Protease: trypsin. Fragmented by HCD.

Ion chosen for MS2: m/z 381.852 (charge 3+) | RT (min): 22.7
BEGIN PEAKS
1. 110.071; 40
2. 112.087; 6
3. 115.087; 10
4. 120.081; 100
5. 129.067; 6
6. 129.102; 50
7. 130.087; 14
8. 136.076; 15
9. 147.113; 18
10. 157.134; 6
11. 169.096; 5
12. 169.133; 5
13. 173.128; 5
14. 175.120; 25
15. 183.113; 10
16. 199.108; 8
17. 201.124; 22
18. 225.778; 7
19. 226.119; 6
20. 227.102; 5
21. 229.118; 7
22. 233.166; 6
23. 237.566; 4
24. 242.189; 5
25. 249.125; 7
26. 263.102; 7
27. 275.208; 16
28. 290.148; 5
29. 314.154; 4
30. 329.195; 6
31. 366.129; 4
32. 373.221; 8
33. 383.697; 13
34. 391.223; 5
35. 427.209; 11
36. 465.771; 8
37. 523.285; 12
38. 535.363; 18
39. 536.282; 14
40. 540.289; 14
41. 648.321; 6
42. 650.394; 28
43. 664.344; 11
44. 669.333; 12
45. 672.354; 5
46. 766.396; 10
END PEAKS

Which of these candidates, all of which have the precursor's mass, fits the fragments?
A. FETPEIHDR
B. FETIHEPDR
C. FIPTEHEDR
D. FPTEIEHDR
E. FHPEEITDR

Answer: A
In terms of matched b and y ions, the counts are 7 for A, 4 for B, 2 for C, 4 for D and 2 for E.

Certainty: almost certain, 99%
Ion assignments: 110.071 is imm(H) | 112.087 is imm(R-NH3) | 120.081 is imm(F) | 175.120 is y1 | 249.125 is a2 | 290.148 is y2 | 383.697 is y6 2+ | 427.209 is y3 | 540.289 is y4 | 669.333 is y5 | 766.396 is y6